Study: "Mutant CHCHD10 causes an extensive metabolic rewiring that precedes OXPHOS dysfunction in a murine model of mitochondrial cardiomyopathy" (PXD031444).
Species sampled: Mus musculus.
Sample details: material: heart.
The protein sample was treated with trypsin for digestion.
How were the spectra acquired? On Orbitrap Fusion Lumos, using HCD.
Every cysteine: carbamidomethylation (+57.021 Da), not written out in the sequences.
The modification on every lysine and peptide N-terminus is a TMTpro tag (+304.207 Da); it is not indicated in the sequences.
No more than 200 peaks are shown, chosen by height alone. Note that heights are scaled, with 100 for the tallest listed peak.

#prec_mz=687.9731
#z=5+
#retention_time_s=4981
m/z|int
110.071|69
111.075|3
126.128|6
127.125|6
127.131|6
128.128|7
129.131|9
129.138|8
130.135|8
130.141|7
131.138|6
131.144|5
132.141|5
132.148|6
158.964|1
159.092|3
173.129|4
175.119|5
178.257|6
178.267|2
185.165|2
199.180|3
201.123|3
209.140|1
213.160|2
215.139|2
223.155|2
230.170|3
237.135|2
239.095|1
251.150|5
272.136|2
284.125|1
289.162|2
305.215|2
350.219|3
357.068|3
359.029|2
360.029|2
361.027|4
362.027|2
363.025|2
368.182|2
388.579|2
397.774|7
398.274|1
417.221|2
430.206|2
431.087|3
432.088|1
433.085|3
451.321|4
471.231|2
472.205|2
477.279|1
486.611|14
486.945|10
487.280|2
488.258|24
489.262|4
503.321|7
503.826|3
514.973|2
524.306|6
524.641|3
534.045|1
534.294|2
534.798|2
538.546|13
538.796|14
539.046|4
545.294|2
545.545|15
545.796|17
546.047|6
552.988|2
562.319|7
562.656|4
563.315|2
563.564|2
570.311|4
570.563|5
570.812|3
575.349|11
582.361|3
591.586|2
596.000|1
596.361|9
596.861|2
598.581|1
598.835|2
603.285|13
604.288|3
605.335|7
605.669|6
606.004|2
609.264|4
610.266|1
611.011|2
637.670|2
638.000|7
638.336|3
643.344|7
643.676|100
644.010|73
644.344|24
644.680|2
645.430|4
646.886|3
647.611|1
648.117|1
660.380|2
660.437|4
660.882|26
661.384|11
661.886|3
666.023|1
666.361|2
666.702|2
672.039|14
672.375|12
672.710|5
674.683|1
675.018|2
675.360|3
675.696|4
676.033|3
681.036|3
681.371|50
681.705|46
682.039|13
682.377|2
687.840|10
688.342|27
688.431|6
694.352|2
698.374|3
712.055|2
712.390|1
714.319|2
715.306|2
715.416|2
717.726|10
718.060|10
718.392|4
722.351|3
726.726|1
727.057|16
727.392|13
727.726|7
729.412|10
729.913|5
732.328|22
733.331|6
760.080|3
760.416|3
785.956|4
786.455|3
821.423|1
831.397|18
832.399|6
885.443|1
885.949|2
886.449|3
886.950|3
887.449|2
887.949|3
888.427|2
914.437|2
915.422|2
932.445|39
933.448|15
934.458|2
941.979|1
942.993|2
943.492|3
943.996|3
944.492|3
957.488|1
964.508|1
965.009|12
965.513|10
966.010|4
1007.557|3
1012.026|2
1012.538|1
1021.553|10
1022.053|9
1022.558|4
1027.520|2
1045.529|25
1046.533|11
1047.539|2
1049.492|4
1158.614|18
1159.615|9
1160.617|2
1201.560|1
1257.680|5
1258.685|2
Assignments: y1 at 175.12, y2 at 289.16, y3 at 417.22, y4 at 488.26, y5 at 603.29, y6 at 732.33, y7 at 831.40, y8 at 932.45, y9 at 1045.53, y10 at 1158.61, y11 at 1257.68, b2 2+ at 397.77, b4 2+ at 503.32, b5 2+ at 596.36, b6 2+ at 660.88, b7 2+ at 729.41, b7 3+ at 486.61, b8 2+ at 785.96, b8 3+ at 524.31, b9 3+ at 562.32, b10 3+ at 605.34, b11 2+ at 965.01, b11 3+ at 643.68, b12 2+ at 1021.55, b12 3+ at 681.37, b13 3+ at 727.06, b14 3+ at 760.08, y2-NH3 at 272.14, y4-NH3 at 471.23, y6-H2O at 714.32, y6-NH3 at 715.31, y8-H2O at 914.44, y8-NH3 at 915.42, y9-H2O at 1027.52, int(TV-CO) at 173.13, int(VL-CO) at 185.17, int(TV) at 201.12, int(HV-CO) at 209.14, int(VL) at 213.16, int(IT) at 215.14, int(HL-CO) at 223.16, int(HV) at 237.14, int(HL) at 251.15, int(LHV) at 350.22, int(LNED) at 472.21, imm(H) at 110.07, imm(W) at 159.09, whole tag at 305.22, reporter at 126.13, reporter at 127.13, reporter at 127.13, reporter at 128.13, reporter at 129.13, reporter at 129.14, reporter at 130.14, reporter at 130.14, reporter at 131.14, reporter at 131.14, reporter at 132.14, reporter at 132.15, imm(H) 13C at 111.08, b2 2+ 13C at 398.27, b7 3+ 13C at 486.95, b7 3+ 13C2 at 487.28, y4 13C at 489.26, b4 2+ 13C at 503.83, b8 3+ 13C at 524.64, b9 3+ 13C at 562.66, b5 2+ 13C at 596.86, y5 13C at 604.29, b10 3+ 13C at 605.67, b10 3+ 13C2 at 606.00, b11 3+ 13C at 644.01, b11 3+ 13C2 at 644.34, b11 3+ 13C3 at 644.68, b6 2+ 13C at 661.38, b6 2+ 13C2 at 661.89, b12 3+ 13C at 681.71, b12 3+ 13C2 at 682.04, b12 3+ 13C3 at 682.38, b13 3+ 13C at 727.39, b13 3+ 13C2 at 727.73, b7 2+ 13C at 729.91, y6 13C at 733.33, b14 3+ 13C at 760.42, b8 2+ 13C at 786.46, y7 13C at 832.40, y8 13C at 933.45, y8 13C2 at 934.46, b11 2+ 13C at 965.51, b11 2+ 13C2 at 966.01, b12 2+ 13C at 1022.05, b12 2+ 13C2 at 1022.56, y9 13C at 1046.53, y9 13C2 at 1047.54, y10 13C at 1159.62, y10 13C2 at 1160.62, y11 13C at 1258.69
Possible identities:
  GKPNWEHLNEDLHVLITVEDAQNR - 0.99
Modified residues: only the fixed ones; Mass error: +2.9 ppm; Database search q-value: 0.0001; Protein: KH domain-containing RNA-binding protein QKI (Qki, Q9QYS9); Protein positions: 140-163; Organism: Mus musculus; Neutral mass: 3434.829 Da